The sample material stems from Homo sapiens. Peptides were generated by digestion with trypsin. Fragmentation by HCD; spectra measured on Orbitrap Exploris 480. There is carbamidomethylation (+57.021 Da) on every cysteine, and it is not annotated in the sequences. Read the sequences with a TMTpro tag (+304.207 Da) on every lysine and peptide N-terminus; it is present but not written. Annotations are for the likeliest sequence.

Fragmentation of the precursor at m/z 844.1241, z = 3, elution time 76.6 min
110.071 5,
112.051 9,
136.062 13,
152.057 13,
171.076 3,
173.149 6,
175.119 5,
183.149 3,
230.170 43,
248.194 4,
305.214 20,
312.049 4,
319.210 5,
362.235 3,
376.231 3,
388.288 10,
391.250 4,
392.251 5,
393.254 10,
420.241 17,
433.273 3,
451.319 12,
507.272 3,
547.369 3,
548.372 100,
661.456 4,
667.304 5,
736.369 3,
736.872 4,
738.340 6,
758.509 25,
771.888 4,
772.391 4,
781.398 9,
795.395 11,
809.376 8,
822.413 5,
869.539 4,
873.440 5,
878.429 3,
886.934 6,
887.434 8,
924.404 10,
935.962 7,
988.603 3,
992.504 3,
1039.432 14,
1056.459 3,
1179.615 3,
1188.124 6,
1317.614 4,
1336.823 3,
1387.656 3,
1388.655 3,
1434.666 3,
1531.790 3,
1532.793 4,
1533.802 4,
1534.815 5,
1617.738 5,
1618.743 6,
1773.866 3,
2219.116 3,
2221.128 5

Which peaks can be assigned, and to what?
451.319 (y1 +K), 548.372 (y2 +P), 661.456 (y3 +L), 758.509 (y4 +P), 988.603 (y6 +TE), 420.241 (b1 +N(+0.98)), 507.272 (b2 +S), 667.304 (b3 +C), 738.340 (b4 +A), 809.376 (b5 +A), 924.404 (b6 +D), 1039.432 (b7 +D), 736.369 (b8^2 +K), 771.888 (b9^2 +A), 822.413 (b10^2 +T), 886.934 (b11^2 +E), 869.539 (y5-H2O), 878.429 (b11-NH3^2), 392.251 (a1), 305.214 (intact tag), 736.872 (b8^2 iso1), 772.391 (b9^2 iso1), 887.434 (b11^2 iso1)

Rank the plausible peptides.
N(+0.98)SCAADDKATEPLPK - 99%

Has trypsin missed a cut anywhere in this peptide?
1, located after K8.

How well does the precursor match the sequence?
The mass error is -2.4 ppm, as the calculated m/z is 844.1262.